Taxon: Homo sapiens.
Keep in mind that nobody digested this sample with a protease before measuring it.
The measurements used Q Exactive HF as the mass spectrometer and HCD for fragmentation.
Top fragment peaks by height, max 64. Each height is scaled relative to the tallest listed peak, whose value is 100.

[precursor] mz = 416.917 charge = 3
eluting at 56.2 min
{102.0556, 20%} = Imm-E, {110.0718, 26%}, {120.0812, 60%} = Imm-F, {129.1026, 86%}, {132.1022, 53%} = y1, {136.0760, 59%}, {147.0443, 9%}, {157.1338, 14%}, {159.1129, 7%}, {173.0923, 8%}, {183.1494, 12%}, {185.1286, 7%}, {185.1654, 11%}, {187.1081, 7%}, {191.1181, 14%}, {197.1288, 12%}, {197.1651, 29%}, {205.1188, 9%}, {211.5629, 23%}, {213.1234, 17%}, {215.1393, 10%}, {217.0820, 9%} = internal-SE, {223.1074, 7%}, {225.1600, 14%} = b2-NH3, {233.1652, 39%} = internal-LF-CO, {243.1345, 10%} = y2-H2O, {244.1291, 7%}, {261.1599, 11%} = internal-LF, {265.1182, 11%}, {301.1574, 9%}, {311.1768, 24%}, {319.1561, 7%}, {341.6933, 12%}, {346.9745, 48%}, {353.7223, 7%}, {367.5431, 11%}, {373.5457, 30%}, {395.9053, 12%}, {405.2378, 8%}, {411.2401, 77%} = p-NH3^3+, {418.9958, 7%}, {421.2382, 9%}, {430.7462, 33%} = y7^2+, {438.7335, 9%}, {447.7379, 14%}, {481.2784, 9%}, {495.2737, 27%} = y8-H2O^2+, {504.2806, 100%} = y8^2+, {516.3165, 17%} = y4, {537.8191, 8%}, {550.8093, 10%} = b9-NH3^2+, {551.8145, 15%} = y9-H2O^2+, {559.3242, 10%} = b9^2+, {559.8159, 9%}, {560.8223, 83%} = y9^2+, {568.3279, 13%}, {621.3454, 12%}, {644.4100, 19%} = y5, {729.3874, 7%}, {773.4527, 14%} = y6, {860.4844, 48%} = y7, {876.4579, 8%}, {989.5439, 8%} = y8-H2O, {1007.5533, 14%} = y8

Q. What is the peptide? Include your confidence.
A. KLFSEKRVEL
Match confidence: 0.99
Other contenders: none found

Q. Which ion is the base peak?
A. m/z 504.2806 is y8^2+: the last 8 residues (FSEKRVEL), charge 2+.

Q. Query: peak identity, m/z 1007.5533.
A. At m/z 1007.5533: y8, corresponding to the last 8 residues (FSEKRVEL), charge 1+.

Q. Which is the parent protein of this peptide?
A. DNA replication licensing factor MCM4 (MCM4, P33991), residues 439 to 448.

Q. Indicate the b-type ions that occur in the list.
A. b9.